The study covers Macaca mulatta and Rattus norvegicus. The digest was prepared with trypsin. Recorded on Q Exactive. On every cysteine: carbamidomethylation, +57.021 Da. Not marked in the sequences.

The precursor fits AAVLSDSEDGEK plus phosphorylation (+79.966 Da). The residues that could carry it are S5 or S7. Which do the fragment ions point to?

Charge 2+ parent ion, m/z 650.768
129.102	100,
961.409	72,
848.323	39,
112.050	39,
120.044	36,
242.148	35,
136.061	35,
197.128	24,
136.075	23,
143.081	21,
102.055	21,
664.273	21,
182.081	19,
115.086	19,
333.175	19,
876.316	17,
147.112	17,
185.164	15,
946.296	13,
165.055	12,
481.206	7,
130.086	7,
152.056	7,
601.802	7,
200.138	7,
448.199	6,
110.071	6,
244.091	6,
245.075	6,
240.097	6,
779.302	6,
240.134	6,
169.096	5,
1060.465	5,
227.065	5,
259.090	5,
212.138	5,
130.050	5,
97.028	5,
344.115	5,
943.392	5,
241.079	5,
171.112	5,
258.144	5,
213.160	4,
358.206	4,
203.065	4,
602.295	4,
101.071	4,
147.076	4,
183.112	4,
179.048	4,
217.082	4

Localization to S5 is in line with y6 at 664.273 and y7 at 779.302; localization to S7 is not. site: S5 | peptide: AAVLS[+79.9663]DSEDGEK.

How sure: high, 99%
Ion assignments: 129.102 y1-H2O | 961.409 y9-H3PO4 | 848.323 y8-H3PO4 | 242.148 b3 | 143.081 b2 | 102.055 E immonium | 664.273 y6 | 115.086 a2 | 333.175 y3 | 147.112 y1 | 946.296 y8 | 481.206 y9-H3PO4++ | 130.086 y1-NH3 | 448.199 y4 | 779.302 y7 | 1060.465 y10-H3PO4 | 258.144 y2-H2O